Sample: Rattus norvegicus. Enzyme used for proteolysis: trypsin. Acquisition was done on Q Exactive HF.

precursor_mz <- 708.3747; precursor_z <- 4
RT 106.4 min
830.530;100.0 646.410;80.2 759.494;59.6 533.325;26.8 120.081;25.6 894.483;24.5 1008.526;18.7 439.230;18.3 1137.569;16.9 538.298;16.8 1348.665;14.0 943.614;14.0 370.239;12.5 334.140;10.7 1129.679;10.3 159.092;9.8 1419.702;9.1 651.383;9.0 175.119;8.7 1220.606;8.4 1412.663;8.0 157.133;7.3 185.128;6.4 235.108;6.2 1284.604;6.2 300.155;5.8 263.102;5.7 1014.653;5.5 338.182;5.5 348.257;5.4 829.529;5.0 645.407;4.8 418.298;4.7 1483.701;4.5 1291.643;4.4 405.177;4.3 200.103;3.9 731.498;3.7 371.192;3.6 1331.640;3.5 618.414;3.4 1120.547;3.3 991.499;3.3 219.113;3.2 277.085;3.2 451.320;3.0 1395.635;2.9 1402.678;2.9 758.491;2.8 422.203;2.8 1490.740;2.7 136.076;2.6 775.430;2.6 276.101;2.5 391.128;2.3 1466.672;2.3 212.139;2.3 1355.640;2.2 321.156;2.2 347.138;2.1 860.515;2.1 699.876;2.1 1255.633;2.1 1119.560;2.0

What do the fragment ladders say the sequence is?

Since the precursor at m/z 708.3747 has charge 4+, its neutral mass is 2829.470 Da.

In the y series, reading runs from the C-terminus and begins at water plus a proton (19.018):
y1 175.119: +156.101 = R
y2 338.182: +163.063 = Y
y3 439.230: +101.048 = T
y4 538.298: +99.068 = V
y5 651.383: +113.085 = L/I
y7 894.483: +243.100 = perhaps D + Q, or E + N, or G + W (order unknown)
y8 1008.526: +114.043 = N
y9 1137.569: +129.043 = E
y10 1284.604: +147.035 = M(+15.99)
y11 1355.640: +71.036 = A
y12 1412.663: +57.023 = G
y13 1483.701: +71.038 = A
MH+ - last y ion: 1346.78 = an open gap

b ladder (N-terminus first), start = proton (1.007):
b1 418.298: +417.291 = L/I with the terminal +304.21
b2 533.325: +115.027 = D
b3 646.410: +113.085 = L/I
b4 759.494: +113.084 = L/I
b5 830.530: +71.036 = A
b6 943.614: +113.084 = L/I
b7 1014.653: +71.039 = A
b8 1129.679: +115.026 = D

The complement of y 1483.701 lies 218.10 from b 1129.679: perhaps A + F (order unknown)

Putting the steps together: (tmtpro)-LDLLALAD[218.10]AGAM(ox)EN[243.100]LVTYR. This is not a full sequence. I and L are not distinguished.

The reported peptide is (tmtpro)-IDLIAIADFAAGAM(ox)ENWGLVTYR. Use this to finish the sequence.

218.10 = FA (calculated 218.106)
243.100 = WG (calculated 243.101)
Calculated mass 2829.470 Da; observed 2829.470 Da.

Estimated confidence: firm, 99%
What each peak is: immonium F at 120.081 | immonium Y at 136.076 | internal IA-CO at 157.133 | immonium W at 159.092 | y1 at 175.119 | internal IA at 185.128 | internal AAG at 200.103 | internal FA at 219.113 | internal DF-CO at 235.108 | internal DF at 263.102 | internal GAM(ox) at 276.101 | internal M(ox)E at 277.085 | internal IAD at 300.155 | y2-NH3 at 321.156 | internal ADF at 334.140 | y2 at 338.182 | internal AGAM(ox) at 347.138 | internal AIAD at 371.192 | internal M(ox)EN at 391.128 | internal ADFA at 405.177 | b1 at 418.298 | y3-NH3 at 422.203 | y3 at 439.230 | b2 at 533.325 | y4 at 538.298 | a3 at 618.414 | b3 at 646.410 | y5 at 651.383 | a4 at 731.498 | b4 at 759.494 | b5 at 830.530 | y7 at 894.483 | b6 at 943.614 | y8-NH3 at 991.499 | y8 at 1008.526 | b7 at 1014.653 | y9-H2O at 1119.560 | y9-NH3 at 1120.547 | b8 at 1129.679 | y9 at 1137.569 | y10-CH4SO at 1220.606 | y10 at 1284.604 | y11-CH4SO at 1291.643 | y12-CH4SO at 1348.665 | y11 at 1355.640 | y12-NH3 at 1395.635 | y12 at 1412.663 | y13-CH4SO at 1419.702 | y13-NH3 at 1466.672 | y13 at 1483.701 | y14-CH4SO at 1490.740